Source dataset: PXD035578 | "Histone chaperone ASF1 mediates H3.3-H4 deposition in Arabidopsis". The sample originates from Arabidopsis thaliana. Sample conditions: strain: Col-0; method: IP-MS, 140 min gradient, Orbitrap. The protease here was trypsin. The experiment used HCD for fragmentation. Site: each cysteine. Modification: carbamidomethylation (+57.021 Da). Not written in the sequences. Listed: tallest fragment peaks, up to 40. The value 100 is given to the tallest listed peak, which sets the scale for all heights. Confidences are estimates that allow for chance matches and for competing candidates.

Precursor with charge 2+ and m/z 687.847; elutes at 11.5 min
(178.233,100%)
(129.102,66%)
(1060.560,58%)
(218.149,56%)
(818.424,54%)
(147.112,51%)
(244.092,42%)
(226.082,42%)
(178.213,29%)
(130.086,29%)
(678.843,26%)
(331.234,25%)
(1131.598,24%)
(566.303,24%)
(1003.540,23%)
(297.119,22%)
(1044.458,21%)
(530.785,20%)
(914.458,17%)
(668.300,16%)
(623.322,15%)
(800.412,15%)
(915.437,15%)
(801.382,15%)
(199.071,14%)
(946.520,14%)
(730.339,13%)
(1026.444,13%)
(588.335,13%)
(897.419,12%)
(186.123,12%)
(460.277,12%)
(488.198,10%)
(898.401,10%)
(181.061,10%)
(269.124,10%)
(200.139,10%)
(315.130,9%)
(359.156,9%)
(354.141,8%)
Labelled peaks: 147.112 is y1 +K, 218.149 is y2 +A, 331.234 is y3 +L, 460.277 is y4 +E, 588.335 is y5 +Q, 818.424 is y7 +ET, 946.520 is y8 +K, 1003.540 is y9 +G, 1060.560 is y10 +G, 530.785 is y10^2, 1131.598 is y11 +A, 566.303 is y11^2, 623.322 is y12^2 +N, 244.092 is b2 +EN, 315.130 is b3 +A, 1044.458 is b10, 129.102 is y1-H2O, 130.086 is y1-NH3, 200.139 is y2-H2O, 800.412 is y7-H2O, 226.082 is b2-H2O, 297.119 is b3-H2O, 354.141 is b4-H2O, 668.300 is b7-H2O, 1026.444 is b10-H2O, 678.843 is p-H2O^2, 186.123 is int. GK, 359.156 is int. ETQ, 488.198 is int. ETQE
Peptide: ENAGGKETQELAK [high]
Cleavages seen: 11 of 12; Order taken from the database: E7-T8